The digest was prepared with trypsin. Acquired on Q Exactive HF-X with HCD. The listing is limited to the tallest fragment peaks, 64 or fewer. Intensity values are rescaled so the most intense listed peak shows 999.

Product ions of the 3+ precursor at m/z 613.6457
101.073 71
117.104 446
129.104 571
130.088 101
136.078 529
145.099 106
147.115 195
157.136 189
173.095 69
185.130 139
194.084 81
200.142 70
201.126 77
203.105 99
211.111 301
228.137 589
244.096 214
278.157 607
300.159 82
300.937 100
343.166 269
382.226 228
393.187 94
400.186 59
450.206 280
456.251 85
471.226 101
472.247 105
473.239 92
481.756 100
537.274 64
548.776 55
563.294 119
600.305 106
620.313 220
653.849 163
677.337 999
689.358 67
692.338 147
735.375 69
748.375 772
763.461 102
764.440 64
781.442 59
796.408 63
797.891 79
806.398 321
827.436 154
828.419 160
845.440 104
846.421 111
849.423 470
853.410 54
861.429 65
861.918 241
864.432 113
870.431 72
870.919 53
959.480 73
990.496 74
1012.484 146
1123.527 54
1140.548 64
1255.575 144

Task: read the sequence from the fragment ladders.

The precursor m/z of 613.6457 at charge 3+ translates to a neutral mass of 1837.915 Da.

y ladder (C-terminus first), start = water + proton (19.018):
y1 147.115: +128.097 = K
y2 278.157: +131.042 = M
y3 393.187: +115.030 = D
y4 450.206: +57.019 = G
y5 563.294: +113.088 = L/I
y6 620.313: +57.019 = G
y7 677.337: +57.024 = G
y8 748.375: +71.038 = A
y9 849.423: +101.048 = T
y10 1012.484: +163.061 = Y
y11 1140.548: +128.064 = Q
y12 1255.575: +115.027 = D
Last y ion to MH+: 583.35 = residues not identified by this step

b ladder as read from the N-terminus, with a proton (1.007) as the base:
b2 228.137: +227.130 = maybe A + R, or L/I + N, or Q + V; order not shown
b3 343.166: +115.029 = D
b4 456.251: +113.085 = L/I
b 827.436: +371.185 = residues not identified by this step
b 990.496: +163.060 = Y

The complement of y 1255.575 lies 128.10 from b 456.251: K

Together the steps give (227.130 Da)DLKDQYTAGGLGDMK, with each open stretch written as its mass. Leu and Ile weigh the same, so both are written L.

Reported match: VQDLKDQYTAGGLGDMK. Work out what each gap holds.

Gap 227.130 -> VQ (227.127)
Total: 1837.888 Da calculated, 1837.915 Da from the precursor.

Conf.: 99%
Peak assignments:
147.12,y1
278.16,y2
393.19,y3
450.21,y4
563.29,y5
620.31,y6
677.34,y7
748.38,y8
849.42,y9
1012.48,y10
1140.55,y11
1255.58,y12
692.34,y13++
806.40,y15++
870.43,y16++
228.14,b2
343.17,b3
456.25,b4
827.44,b7
990.50,b8
129.10,y1-H2O
130.09,y1-NH3
1123.53,y11-NH3
797.89,y15-NH3++
861.43,y16-H2O++
861.92,y16-NH3++
211.11,b2-NH3
537.27,b9-H2O++
200.14,a2
145.10,internal TA-CO
173.10,internal TA
244.10,internal QD
472.25,internal DLKD
101.07,imm(Q)
136.08,imm(Y)